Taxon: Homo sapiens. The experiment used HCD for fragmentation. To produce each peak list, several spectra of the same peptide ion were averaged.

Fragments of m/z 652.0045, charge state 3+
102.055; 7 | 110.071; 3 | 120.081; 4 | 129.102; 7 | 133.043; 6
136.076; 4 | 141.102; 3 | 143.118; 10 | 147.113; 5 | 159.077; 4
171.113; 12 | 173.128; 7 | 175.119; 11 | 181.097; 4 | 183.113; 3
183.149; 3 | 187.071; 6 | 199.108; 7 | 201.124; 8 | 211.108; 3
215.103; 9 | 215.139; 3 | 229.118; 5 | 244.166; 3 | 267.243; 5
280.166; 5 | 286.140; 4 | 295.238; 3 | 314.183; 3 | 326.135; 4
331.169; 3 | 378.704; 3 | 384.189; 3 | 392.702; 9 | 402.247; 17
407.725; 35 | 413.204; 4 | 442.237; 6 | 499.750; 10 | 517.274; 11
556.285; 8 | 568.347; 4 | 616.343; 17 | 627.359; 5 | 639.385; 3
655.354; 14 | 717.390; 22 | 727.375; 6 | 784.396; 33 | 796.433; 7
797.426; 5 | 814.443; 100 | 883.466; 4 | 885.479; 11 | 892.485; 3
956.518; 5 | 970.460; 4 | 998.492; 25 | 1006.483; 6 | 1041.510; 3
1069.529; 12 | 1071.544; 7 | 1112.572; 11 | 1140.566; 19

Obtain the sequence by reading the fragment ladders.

Precursor (3+) at m/z 652.0045: neutral mass 1952.992 Da.

y ladder (C-terminus first), start = water + proton (19.018):
y1 175.119: +156.101 = R
y3 402.247: +227.128 = tentatively A + R, or L/I + N, or Q + V, order unknown
y4 517.274: +115.027 = D
y5 616.343: +99.069 = V
y6 717.390: +101.047 = T
y7 814.443: +97.053 = P
y8 885.479: +71.036 = A
y9 956.518: +71.039 = A
y10 1071.544: +115.026 = D
What remains between the final y ion and the whole peptide (MH+)? 882.45 = a gap (residues unknown)

We read the b series from the N-terminus, starting from a proton (1.007):
b ion 556.285: +555.278 = a gap (residues unknown)
b ion 655.354: +99.069 = V
b ion 784.396: +129.042 = E
b ion 883.466: +99.070 = V
b ion 998.492: +115.026 = D
b ion 1069.529: +71.037 = A
b ion 1140.566: +71.037 = A

The steps fix [gap 555.278]VEVDAAPTVD[gap 227.128]R, where a mass stands for residues that they leave open.

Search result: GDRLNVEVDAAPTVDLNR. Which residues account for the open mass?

555.278 = GDRLN (calculated 555.277)
227.128 = LN (calculated 227.127)
Total: 1952.992 Da calculated, 1952.992 Da from the precursor.

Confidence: 99%
Interpreted peaks: 175.119 (y1 +R); 402.247 (y3 +LN); 517.274 (y4 +D); 616.343 (y5 +V); 717.390 (y6 +T); 814.443 (y7 +P); 407.725 (y7^2+); 885.479 (y8 +A); 956.518 (y9 +A); 1071.544 (y10 +D); 556.285 (b5); 655.354 (b6 +V); 784.396 (b7 +E); 392.702 (b7^2+); 883.466 (b8 +V); 998.492 (b9 +D); 499.750 (b9^2+); 1069.529 (b10 +A); 1140.566 (b11 +A); 796.433 (y7-H2O); 384.189 (b7-NH3^2+); 627.359 (a6); 1112.572 (a11); 159.077 (internal-DA-CO); 171.113 (internal-PT-CO); 173.128 (internal-TV-CO); 181.097 (internal-PT-H2O); 183.113 (internal-TV-H2O); 187.071 (internal-DA); 199.108 (internal-PT); 201.124 (internal-TV); 211.108 (internal-VE-H2O); 215.103 (internal-VD); 229.118 (internal-VE); 286.140 (internal-VDA); 413.204 (internal-PTVD); 442.237 (internal-NVEV); 102.055 (Imm-E); 797.426 (y7-H2O M+1)